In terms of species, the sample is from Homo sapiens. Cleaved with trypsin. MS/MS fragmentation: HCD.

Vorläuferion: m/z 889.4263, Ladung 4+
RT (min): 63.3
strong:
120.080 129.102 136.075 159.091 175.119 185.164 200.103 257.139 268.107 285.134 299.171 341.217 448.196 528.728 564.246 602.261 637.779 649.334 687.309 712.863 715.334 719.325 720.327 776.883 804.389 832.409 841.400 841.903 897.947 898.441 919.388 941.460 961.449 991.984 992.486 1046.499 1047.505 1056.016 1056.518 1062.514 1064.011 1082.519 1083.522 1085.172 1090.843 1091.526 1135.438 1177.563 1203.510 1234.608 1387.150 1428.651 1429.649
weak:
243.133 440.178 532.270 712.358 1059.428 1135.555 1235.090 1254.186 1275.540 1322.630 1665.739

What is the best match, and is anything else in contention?
FHYDRNPGTDAVAQTSLEEFNVLEMEVMRR
Match probability: 99%
Other candidates: -

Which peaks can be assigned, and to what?
120.080: immonium F
136.075: immonium Y
175.119: y1+
200.103: AQ internal
243.133: LE internal
257.139: a2+
285.134: b2+
299.171: VAQ internal
448.196: b3+
532.270: y8++
602.261: b10++
637.779: b11++
687.309: b12++
712.358: y11++
712.863: y11++ iso1
719.325: b5+
776.883: y12++
804.389: y6-NH3+
832.409: y13-H2O++
841.400: y13++
841.903: y13++ iso1
897.947: y14++
898.441: y14++ iso1
941.460: y15++
991.984: y16++
992.486: y16++ iso1
1046.499: y8-NH3+
1047.505: y17-NH3++
1056.016: y17++
1056.518: y17++ iso1
1082.519: y18-H2O++
1090.843: y28+++
1091.526: y18++
1203.510: b10+